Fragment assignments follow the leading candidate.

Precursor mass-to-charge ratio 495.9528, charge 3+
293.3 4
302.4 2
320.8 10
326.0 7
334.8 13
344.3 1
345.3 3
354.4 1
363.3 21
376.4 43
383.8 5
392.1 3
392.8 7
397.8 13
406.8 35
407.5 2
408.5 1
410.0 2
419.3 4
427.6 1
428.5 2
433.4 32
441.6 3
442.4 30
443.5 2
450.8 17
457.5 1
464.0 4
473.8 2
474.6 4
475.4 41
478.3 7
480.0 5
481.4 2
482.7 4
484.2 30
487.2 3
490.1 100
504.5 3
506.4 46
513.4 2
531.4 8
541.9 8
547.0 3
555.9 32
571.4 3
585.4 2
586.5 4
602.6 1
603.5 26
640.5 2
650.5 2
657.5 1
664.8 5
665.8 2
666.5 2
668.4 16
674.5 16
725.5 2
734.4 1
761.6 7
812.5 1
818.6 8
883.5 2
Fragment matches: 376.4: y1 | 475.4: y2 | 603.5: y3 | 674.5: y4 | 761.6: y5 | 818.6: y6 | 571.4: y9^2+ | 345.3: b1 | 531.4: b3 | 668.4: b4 | 334.8: b4^2+ | 725.5: b5 | 363.3: b5^2+ | 812.5: b6 | 406.8: b6^2+ | 883.5: b7 | 442.4: b7^2+ | 506.4: b8^2+ | 555.9: b9^2+ | 650.5: b4-18 | 397.8: b6-18^2+ | 433.4: b7-18^2+ | 490.1: p-18^3+
Peptide: [+229.1629]-DVSHGSAQVK[+229.1629]
P(correct): 0.99
Modifications: a TMT 6/10/11-plex tag on the N-terminus and a TMT 6/10/11-plex tag on K10
Precursor error: +0.9 ppm
Backbone bonds with an ion: 8 of 9
Order not shown by the fragments: V2-S3

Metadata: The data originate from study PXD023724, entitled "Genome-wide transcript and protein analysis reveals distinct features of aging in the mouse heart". Source organism: Mus musculus. Sample details: strain: Diversity Outbred; material: heart; mixed in run: 10 mice of ages 6, 12 and 18 months, both sexes. Proteins were cut into peptides with trypsin. Instrument = Orbitrap Fusion; fragmentation = CID. Low-resolution MS/MS; allow 0.5 m/z on fragment masses.